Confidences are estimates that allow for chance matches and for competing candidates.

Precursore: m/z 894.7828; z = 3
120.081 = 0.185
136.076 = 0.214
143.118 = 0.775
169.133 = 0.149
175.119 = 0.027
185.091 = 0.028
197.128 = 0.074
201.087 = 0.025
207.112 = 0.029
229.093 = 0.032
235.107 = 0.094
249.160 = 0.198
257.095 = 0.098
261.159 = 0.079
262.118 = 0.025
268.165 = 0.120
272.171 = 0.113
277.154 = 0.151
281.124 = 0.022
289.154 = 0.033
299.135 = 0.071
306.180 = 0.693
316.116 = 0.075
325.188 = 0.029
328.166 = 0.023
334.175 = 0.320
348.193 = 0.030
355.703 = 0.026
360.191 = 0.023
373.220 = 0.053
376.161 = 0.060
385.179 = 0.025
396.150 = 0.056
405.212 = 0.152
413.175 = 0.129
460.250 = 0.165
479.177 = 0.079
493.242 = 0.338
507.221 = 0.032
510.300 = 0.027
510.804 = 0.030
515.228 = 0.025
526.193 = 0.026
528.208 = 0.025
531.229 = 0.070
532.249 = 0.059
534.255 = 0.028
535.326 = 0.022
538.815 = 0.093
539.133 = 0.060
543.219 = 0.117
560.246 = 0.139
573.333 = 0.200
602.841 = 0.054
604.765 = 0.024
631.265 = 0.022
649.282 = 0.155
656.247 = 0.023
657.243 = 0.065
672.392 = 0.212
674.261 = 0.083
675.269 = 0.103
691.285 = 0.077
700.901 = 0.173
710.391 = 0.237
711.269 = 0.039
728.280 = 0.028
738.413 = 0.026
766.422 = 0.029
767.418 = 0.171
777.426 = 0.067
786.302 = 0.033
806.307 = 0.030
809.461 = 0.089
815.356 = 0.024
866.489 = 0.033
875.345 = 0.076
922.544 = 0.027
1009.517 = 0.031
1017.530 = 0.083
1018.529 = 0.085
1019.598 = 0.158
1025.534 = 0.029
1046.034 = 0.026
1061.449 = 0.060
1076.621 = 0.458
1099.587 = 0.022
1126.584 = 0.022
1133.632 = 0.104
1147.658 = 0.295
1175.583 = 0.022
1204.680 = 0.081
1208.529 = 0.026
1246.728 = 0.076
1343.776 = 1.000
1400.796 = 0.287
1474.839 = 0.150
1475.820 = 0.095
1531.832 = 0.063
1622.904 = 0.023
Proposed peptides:
#1 [Carbamidomethyl]-IYAEDPSNNFMPVAGPLVHLSTPR - 70%
Neutral mass: 2681.327 Da
Peak assignments: 175.119 (y(1) +R); 272.171 (y(2) +P); 373.220 (y(3) +T); 460.250 (y(4) +S); 573.333 (y(5) +L); 710.391 (y(6) +H); 355.703 (y(6)²⁺); 809.461 (y(7) +V); 922.544 (y(8) +L); 1019.598 (y(9) +P); 510.300 (y(9)²⁺); 1076.621 (y(10) +G); 538.815 (y(10)²⁺); 1147.658 (y(11) +A); 1246.728 (y(12) +V); 1343.776 (y(13) +P); 672.392 (y(13)²⁺); 1017.530 (y(19)²⁺); 334.175 (b(2) +[Carbamidomethyl]-IY); 405.212 (b(3) +A); 534.255 (b(4) +E); 649.282 (b(5) +D); 1061.449 (b(9)); 1208.529 (b(10) +F); 631.265 (b(5)-H2O); 815.356 (b(7)-H2O); 143.118 (a(1)); 306.180 (a(2)); 169.133 (internal-PV-CO); 185.091 (internal-PS); 197.128 (internal-PV); 201.087 (internal-AE); 207.112 (internal-YA-CO); 229.093 (internal-NN); 235.107 (internal-YA); 262.118 (internal-NF); 268.165 (internal-PVA); 281.124 (internal-PSN-H2O); 299.135 (internal-PSN); 316.116 (internal-AED); 325.188 (internal-PVAG); 328.166 (internal-MPV); 376.161 (internal-NNF); 413.175 (internal-PSNN); 479.177 (internal-YAED); 535.326 (internal-PVAGPL); 560.246 (internal-PSNNF); 691.285 (internal-PSNNFM); 120.081 (immonium F); 136.076 (immonium Y); 510.804 (y(9)²⁺+i)

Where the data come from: Biological source: Homo sapiens. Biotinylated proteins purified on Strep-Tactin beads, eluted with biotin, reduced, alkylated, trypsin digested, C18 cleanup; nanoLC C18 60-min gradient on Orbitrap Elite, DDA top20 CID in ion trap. Conditions of this sample: strain: Flp-In 293 T-REx; material: cells; genotype: BirA*-GR3KR SUMOylation-deficient glucocorticoid receptor (K277,293,703R), tetracycline-inducible; treatment: vehicle (ethanol); time: 6 h; extract: Strep-Tactin biotin pull-down. Enzyme: trypsin. Instrument: LTQ Orbitrap Elite (fragmentation by HCD).